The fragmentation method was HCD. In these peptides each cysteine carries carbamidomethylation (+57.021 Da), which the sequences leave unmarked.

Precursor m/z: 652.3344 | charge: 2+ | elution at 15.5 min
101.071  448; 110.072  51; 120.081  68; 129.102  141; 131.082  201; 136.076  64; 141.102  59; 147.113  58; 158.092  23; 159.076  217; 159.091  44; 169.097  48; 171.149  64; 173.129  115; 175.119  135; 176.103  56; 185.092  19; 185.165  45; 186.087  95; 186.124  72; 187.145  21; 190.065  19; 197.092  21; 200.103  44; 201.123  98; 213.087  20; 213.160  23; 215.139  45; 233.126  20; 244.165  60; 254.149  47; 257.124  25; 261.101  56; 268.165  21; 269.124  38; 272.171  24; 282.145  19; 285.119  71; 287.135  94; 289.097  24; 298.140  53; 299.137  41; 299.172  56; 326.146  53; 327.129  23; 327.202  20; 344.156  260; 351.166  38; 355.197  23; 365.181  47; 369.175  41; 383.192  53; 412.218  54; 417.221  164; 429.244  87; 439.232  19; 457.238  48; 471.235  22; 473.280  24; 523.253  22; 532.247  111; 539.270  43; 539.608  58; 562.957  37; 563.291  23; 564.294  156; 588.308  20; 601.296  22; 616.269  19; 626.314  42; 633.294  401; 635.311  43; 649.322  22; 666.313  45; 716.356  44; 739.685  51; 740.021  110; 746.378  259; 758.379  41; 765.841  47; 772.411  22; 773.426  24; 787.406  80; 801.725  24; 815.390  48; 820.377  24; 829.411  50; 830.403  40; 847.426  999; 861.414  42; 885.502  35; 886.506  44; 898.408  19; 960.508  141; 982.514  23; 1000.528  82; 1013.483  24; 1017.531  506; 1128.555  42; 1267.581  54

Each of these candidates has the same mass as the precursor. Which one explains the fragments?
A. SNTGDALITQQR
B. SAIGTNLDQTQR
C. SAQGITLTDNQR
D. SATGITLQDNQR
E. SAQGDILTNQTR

C

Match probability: 99%
Ion assignments: 101.071 = imm(Q); 131.082 = a2; 158.092 = y1-NH3; 159.076 = b2; 175.119 = y1; 186.087 = internal QG; 187.145 = internal IT-CO; 200.103 = internal AQ; 215.139 = internal IT; 257.124 = internal AQG; 269.124 = b3-H2O; 287.135 = b3; 299.172 = internal QGI; 326.146 = b4-H2O; 327.129 = b4-NH3; 344.156 = b4; 365.181 = y6-NH3++; 417.221 = y3; 429.244 = a5; 439.232 = b5-H2O; 457.238 = b5; 532.247 = y4; 564.294 = y10-H2O++; 616.269 = y5-NH3; 633.294 = y5; 746.378 = y6; 829.411 = y7-H2O; 830.403 = y7-NH3; 847.426 = y7; 960.508 = y8; 1017.531 = y9; 1128.555 = y10-NH3